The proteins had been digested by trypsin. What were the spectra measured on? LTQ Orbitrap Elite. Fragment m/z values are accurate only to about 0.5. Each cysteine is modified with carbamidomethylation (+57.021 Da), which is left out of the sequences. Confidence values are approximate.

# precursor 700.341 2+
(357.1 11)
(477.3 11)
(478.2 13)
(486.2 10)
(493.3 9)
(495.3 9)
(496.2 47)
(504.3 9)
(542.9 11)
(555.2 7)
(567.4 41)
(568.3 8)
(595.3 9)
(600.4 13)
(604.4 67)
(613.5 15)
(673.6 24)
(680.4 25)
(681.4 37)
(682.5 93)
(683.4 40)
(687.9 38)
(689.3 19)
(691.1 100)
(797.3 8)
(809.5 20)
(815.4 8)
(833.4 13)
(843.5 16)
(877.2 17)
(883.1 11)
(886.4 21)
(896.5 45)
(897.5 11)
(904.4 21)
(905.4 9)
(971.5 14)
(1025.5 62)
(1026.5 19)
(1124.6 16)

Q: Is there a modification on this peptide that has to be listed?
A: Yes. Present: a SILAC label on K13.

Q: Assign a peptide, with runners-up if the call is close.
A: SSTVESEIASEEK(+4)
Confidence: very high, 99%

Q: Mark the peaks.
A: 691.1 precursor-H2O++ | 1025.5 y9 | 496.2 y4 | 896.5 y8 | 567.4 y5 | 680.4 y6 | 886.4 b9-H2O | 904.4 b9 | 809.5 y7 | 1026.5 y9 iso1 | 1124.6 y10 | 613.5 y11++ | 478.2 y4-H2O | 833.4 b8 | 357.1 b4-H2O | 897.5 y8 iso1 | 486.2 b5-H2O | 504.3 b5 | 905.4 b9 iso1 | 568.3 y5 iso1 | 815.4 b8-H2O

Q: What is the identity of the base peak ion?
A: The ion precursor-H2O++ gives the peak at m/z 691.1; it corresponds to the whole peptide after loss of water.

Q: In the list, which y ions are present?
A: y4, y5, y6, y7, y8, y9, y10 and y11.

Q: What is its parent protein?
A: Zinc finger and BTB domain-containing protein 1 (ZBTB1, Q9Y2K1), residues 304 to 316.

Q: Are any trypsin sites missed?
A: None present.